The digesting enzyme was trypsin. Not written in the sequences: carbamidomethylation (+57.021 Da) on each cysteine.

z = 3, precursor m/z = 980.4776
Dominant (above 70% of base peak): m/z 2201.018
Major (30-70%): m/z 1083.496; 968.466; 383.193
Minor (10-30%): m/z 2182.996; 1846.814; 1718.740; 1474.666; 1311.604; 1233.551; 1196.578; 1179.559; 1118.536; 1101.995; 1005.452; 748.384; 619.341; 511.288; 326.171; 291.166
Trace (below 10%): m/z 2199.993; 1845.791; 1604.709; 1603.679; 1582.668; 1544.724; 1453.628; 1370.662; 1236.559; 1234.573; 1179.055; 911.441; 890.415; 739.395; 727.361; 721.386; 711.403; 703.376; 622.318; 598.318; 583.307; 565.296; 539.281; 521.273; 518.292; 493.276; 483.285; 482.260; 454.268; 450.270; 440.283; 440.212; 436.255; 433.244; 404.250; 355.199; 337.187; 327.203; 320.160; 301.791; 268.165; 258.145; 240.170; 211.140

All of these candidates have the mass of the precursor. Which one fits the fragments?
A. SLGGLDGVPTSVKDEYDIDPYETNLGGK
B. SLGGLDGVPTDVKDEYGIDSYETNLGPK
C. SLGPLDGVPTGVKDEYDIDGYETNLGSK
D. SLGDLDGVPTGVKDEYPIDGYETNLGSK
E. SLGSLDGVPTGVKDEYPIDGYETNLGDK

Answer: C, SLGPLDGVPTGVKDEYDIDGYETNLGSK. b and y ions matched in the spectrum: 1 for A, 1 for B, 20 for C, 10 for D and 1 for E.

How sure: 0.99
Ions assigned: 258.145: b3 | 268.165: internal-LGP | 291.166: y3 | 326.171: internal-PLD | 327.203: a4 | 337.187: b4-H2O | 355.199: b4 | 383.193: internal-GPLD | 404.250: y4 | 450.270: b5-H2O | 482.260: internal-PLDGV | 518.292: y5 | 565.296: b6-H2O | 583.307: b6 | 598.318: internal-PTGVKD | 619.341: y6 | 622.318: b7-H2O | 711.403: a8 | 721.386: b8-H2O | 739.395: b8 | 748.384: y7 | 911.441: y8 | 968.466: y9 | 1083.496: y10 | 1179.055: y22++ | 1179.559: y11-NH3 | 1196.578: y11 | 1236.559: y23++ | 1311.604: y12 | 1474.666: y13 | 1718.740: y15 | 1846.814: y16 | 2182.996: y20-H2O | 2201.018: y20